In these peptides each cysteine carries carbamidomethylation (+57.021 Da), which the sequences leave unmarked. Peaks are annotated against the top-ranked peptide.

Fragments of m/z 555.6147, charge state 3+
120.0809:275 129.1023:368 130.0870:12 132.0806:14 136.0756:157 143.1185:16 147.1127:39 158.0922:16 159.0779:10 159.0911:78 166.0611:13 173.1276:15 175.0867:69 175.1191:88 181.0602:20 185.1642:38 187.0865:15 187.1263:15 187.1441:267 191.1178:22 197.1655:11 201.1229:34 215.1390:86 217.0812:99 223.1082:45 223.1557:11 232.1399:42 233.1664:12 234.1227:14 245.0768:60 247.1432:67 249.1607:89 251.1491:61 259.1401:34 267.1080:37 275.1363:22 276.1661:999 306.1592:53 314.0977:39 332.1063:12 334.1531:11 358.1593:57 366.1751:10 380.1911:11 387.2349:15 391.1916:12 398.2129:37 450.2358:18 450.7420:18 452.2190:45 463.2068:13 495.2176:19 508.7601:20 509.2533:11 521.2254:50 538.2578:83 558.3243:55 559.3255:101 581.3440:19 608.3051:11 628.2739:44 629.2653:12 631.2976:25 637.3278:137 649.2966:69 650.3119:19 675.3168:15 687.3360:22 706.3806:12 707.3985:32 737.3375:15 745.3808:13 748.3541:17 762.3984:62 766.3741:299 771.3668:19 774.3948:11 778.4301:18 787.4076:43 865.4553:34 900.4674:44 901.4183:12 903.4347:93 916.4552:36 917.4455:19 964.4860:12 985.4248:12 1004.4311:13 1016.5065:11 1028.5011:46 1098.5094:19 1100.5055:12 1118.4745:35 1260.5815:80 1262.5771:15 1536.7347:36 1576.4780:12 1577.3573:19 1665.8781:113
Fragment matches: 175.1191 -> y1; 276.1661 -> y2; 391.1916 -> y3; 538.2578 -> y4; 637.3278 -> y5; 766.3741 -> y6; 903.4347 -> y7; 452.2190 -> y7++; 1016.5065 -> y8; 508.7601 -> y8++; 1260.5815 -> y10; 687.3360 -> y11++; 1536.7347 -> y12; 762.3984 -> b6; 450.2358 -> b7++; 1028.5011 -> b8; 158.0922 -> y1-NH3; 259.1401 -> y2-NH3; 521.2254 -> y4-NH3; 748.3541 -> y6-H2O; 275.1363 -> b2-NH3; 387.2349 -> b3-H2O; 631.2976 -> b5-H2O; 745.3808 -> b6-NH3; 737.3375 -> b12-NH3++; 217.0812 -> int(DT); 223.1557 -> int(LH-CO); 245.0768 -> int(ED); 247.1432 -> int(VF); 251.1491 -> int(LH); 267.1080 -> int(HE); 358.1593 -> int(IED); 366.1751 -> int(DLH); 380.1911 -> int(LHE); 495.2176 -> int(EDLH); 120.0809 -> F immonium; 136.0756 -> Y immonium; 450.7420 -> b7++ isotope
Possible peptides:
1) KYIEDLHEVFDTR (prob. 99%)
Modifications: none; Molecular formula: C75H113N19O24; Calculated mass: 1663.8206 Da; Observed mass: 1663.822 Da; Residues whose order the peaks leave open: E4-D5

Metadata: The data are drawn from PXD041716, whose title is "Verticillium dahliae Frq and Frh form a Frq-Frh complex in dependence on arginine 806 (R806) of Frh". Source species: Verticillium dahliae JR2. Sample details: strain: JR2; material: mycelium; medium: simulated xylem medium; time: 2 days; extract: GFP pull-down eluate. Cleaved with trypsin. Acquired on Q Exactive HF. The peak lists were processed by MaxQuant, which moves fragments of known charge to their 1+ m/z.